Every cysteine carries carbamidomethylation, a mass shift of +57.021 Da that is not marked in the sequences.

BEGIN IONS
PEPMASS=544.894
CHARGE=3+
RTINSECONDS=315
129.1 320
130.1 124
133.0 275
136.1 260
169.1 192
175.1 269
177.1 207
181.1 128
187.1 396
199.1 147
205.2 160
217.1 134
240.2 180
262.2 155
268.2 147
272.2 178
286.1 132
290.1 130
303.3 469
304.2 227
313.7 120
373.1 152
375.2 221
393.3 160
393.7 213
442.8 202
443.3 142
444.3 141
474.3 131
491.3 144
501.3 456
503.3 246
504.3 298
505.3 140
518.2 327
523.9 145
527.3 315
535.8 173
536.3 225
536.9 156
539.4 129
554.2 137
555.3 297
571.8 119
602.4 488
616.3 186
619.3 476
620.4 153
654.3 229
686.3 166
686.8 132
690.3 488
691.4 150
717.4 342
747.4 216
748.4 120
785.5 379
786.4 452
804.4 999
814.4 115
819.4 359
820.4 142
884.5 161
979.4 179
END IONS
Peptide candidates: {"M[Oxidation]NTYCEADEAERK": "90%"}
Mods: oxidation on M1; Calculated mass: 1631.6556 Da; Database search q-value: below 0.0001; From protein: Periplasmic ligand-binding sensor protein (Nmar_0363, A9A475); Residues: 266-278; Protein's organism: Nitrosopumilus maritimus; Order taken from the database: M1-N2, T3-Y4, E6-A7, A10-E11, R12-K13
Annotation: 303.3 [y2] | 501.3 [b8^2+] | 129.1 [y1-H2O] | 136.1 [Y immonium] | 503.3 [y4] | 747.4 [y6] | 686.3 [b5 or y11^2+] | 262.2 [b2] | 554.2 [y9^2+] | 474.3 [y8^2+] | 748.4 [y6 13C]

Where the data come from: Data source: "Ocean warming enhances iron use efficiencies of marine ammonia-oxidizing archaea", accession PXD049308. Organism: Nitrosopumilus maritimus SCM1. The study asks how growth temperature and iron availability interact to shape iron requirements and iron use efficiency in the marine ammonia-oxidizing archaeon Nitrosopumilus maritimus SCM1. Cultures were grown at 23, 27 and 32 °C under low-iron (250 nM) and high-iron (1.25 µM) conditions, and whole-cell proteomes were compared. The sample: strain: SCM1; material: whole cells; medium: trace metal clean medium with 1 mM ammonia. Protein cleavage by trypsin. Which instrument? Orbitrap Fusion. Expect fragment mass errors of up to 0.5 m/z.